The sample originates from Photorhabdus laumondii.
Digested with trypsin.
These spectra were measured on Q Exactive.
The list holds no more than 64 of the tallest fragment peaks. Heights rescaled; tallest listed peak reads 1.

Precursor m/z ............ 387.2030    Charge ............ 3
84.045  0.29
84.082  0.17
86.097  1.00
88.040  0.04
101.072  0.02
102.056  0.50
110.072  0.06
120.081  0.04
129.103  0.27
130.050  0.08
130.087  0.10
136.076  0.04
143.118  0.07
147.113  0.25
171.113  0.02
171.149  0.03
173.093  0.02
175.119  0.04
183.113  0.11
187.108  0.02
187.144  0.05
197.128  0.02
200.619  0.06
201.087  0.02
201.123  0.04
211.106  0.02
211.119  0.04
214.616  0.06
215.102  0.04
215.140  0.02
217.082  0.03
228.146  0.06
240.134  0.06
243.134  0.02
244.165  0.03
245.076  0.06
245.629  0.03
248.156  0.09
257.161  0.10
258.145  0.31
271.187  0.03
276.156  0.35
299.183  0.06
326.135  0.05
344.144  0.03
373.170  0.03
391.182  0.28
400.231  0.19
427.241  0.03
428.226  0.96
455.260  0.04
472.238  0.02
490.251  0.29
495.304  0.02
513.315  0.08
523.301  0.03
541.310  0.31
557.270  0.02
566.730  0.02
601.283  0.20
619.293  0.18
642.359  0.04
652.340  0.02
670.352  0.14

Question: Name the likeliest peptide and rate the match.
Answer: ARAEIEVDEK
Posterior probability: 99%
Next best: none

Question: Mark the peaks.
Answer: 86.097 [Imm-L/I]; 428.226 [b(4)]; 102.056 [Imm-E]; 276.156 [y(2)]; 541.310 [b(5)]; 258.145 [y(2)-18]; 84.045 [Imm-E-18]; 490.251 [y(4)]; 391.182 [y(3)]; 129.103 [y(1)-18]; 147.113 [y(1)]; 601.283 [y(5)-18]; 400.231 [a(4)]; 619.293 [y(5)]; 84.082 [Imm-K-17]; 670.352 [b(6)]; 130.087 [y(1)-17]; 513.315 [a(5)]; 228.146 [b(2)]; 245.076 [internal DE]; 299.183 [b(3)]; 214.616 [b(4)^2+]; 326.135 [internal EVD-18]; 211.119 [b(2)-17]; 215.102 [internal VD]; 642.359 [a(6)]; 88.040 [Imm-D]; 523.301 [b(5)-18]; 245.629 [y(4)^2+]; 373.170 [y(3)-18]; 217.082 [internal DE-28]; 271.187 [a(3)]; 344.144 [internal EVD]; 215.140 [internal EI-28]; 652.340 [b(6)-18]; 173.093 [internal AE-28]; 243.134 [internal EI]; 472.238 [y(4)-18]; 201.087 [internal AE]; 187.108 [internal VD-28]

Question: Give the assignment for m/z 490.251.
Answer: That's y(4) at m/z 490.251, in other words the last 4 residues (VDEK), charge 1+.

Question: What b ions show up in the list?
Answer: b2, b3, b4, b5 and b6.

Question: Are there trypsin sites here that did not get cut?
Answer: 1 altogether: after R2.